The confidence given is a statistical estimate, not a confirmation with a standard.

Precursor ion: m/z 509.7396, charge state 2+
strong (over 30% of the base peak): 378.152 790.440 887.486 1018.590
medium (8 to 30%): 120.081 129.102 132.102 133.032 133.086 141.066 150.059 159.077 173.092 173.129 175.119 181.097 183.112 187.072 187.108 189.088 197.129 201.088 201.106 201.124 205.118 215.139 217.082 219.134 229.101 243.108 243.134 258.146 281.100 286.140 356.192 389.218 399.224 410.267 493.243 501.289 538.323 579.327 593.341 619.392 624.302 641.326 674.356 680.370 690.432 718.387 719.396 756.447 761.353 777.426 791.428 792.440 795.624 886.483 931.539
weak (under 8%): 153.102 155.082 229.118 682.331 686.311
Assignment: GEVINQPMM
Confidence: firm
Chemical formula: C42H71N11O14S2
Monoisotopic mass: 1017.4623 Da
Explained intensity: 20%
Backbone bonds with an ion: 6 of 8
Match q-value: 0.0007
Source protein: Vinculin (VCL, P18206)
Taxon: Homo sapiens
Residues whose order the peaks leave open: G1-E2, N5-Q6
Identified fragments: 150.059 = y1, 281.100 = y2, 378.152 = y3, 187.072 = b2, 286.140 = b3, 399.224 = b4, 641.326 = b6, 624.302 = b6-17, 159.077 = a2, 258.146 = a3

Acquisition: Sample organism: Homo sapiens. Conditions of this sample: material: primary tumor tissue (colon); clinical group: colorectal adenocarcinoma; extract: HLA class I peptides (W6/32 immunoprecipitation). Prep note: protease digestion skipped. MS/MS acquired on Orbitrap Ascend.